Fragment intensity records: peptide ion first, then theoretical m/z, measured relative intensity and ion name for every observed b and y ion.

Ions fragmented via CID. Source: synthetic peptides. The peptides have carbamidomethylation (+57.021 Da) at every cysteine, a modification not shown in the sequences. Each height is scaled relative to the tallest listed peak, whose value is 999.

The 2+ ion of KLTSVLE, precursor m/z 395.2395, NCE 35
148.060 380 y1
242.186 40 b2
261.145 250 y2
321.713 50 b6²⁺
343.234 70 b3
360.213 20 y3
430.266 20 b4
447.245 70 y4
529.334 330 b5
548.293 60 y5
642.419 999 b6

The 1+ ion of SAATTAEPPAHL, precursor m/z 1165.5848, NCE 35
437.251 10 y4
534.303 999 y5
632.289 20 b7
734.383 30 y7
835.431 20 y8
897.431 110 b10
936.479 40 y9
1007.516 60 y10
1034.490 370 b11

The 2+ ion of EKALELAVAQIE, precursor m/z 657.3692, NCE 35
258.145 40 b2
261.145 370 y2
329.182 20 b3
342.700 10 b6²⁺
389.203 120 y3
427.753 40 b8²⁺
442.266 130 b4
460.240 569 y4
463.271 50 b9²⁺
527.301 450 b10²⁺
559.309 370 y5
571.309 210 b5
583.843 829 b11²⁺
592.848 40 y11²⁺
630.346 999 y6
684.393 290 b6
743.430 300 y7
755.430 310 b7
854.498 909 b8
872.472 140 y8
925.535 300 b9
985.556 50 y9
1053.594 709 b10
1056.594 80 y10
1166.678 150 b11
1184.688 30 y11

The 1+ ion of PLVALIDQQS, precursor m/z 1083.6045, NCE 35
310.213 30 b3
381.250 90 b4
477.194 20 y4
494.334 350 b5
590.278 60 y5
607.418 430 b6
703.362 70 y6
722.445 470 b7
774.399 90 y7
850.503 370 b8
873.468 60 y8
978.562 999 b9

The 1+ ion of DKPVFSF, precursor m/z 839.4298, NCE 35
400.187 90 y3
440.250 90 b4
587.319 280 b5
596.308 999 y5
674.351 310 b6
724.403 190 y6

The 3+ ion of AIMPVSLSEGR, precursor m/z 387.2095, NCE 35
175.119 10 y1
185.128 210 b2
316.169 100 b3
374.203 10 y7²⁺
422.730 280 y8²⁺
448.215 20 y4
488.250 999 y9²⁺
544.792 20 y10²⁺

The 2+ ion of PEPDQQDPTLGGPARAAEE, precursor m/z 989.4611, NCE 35
439.182 40 b4
567.241 30 b5
575.278 20 y5
584.801 70 y12²⁺
695.299 30 b6
743.368 40 y7
770.374 40 y15²⁺
780.376 40 b15²⁺
800.390 60 y8
810.326 290 b7
815.895 30 b16²⁺
851.413 70 b17²⁺
857.411 160 y9
876.413 999 y17²⁺
907.379 40 b8
915.935 180 b18²⁺
940.935 10 y18²⁺
970.495 30 y10
1008.427 10 b9
1071.543 10 y11
1121.511 40 b10
1168.596 649 y12
1178.532 20 b11
1283.623 80 y13
1411.681 30 y14
1539.740 60 y15
1751.819 20 y17